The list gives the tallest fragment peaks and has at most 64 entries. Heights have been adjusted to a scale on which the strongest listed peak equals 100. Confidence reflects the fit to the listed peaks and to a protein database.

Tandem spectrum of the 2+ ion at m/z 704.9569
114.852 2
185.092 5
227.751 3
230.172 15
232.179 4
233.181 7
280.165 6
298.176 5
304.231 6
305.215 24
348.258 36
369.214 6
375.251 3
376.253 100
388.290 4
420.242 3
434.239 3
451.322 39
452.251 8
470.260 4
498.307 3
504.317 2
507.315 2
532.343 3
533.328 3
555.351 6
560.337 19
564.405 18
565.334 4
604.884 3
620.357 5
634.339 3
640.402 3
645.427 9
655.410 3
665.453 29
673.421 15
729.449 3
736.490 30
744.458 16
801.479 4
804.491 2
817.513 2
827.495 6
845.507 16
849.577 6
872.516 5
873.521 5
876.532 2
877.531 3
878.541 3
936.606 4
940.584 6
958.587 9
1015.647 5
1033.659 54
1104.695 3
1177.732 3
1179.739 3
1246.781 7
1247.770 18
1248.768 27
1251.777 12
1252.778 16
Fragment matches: internal PS 185.09, internal PSI-H2O 280.17, internal PSI 298.18, whole tag 305.22, a1 348.26, internal PSIA 369.21, b1 376.25, y1 451.32, internal PSIAT 470.26, a3 532.34, b3 560.34, y2 564.41, a4 645.43, b4-H2O 655.41, y3 665.45, b4 673.42, y4 736.49, b5 744.46, a6 817.51, b6-H2O 827.50, b6 845.51, y5 849.58, y6 936.61, b7-H2O 940.58, b7 958.59, y7-H2O 1015.65, y7 1033.66
Best hit: [+304.2071]-APSIATIK[+304.2071]
Certainty: 80%
Alternative assignments: [+304.2071]-APSLATLK[+304.2071] - 20%
The sequence fits with Ile and with Leu.
Neutral mass: 1407.899 Da

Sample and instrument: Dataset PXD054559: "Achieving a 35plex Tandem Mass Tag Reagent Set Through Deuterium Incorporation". Taxon: Homo sapiens. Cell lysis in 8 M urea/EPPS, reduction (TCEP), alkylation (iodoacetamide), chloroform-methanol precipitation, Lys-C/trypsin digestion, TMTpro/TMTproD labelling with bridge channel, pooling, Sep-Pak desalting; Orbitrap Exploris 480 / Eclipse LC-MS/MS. Experimental condition: material: cells. The peptides result from digestion with trypsin. Precursors were fragmented using HCD.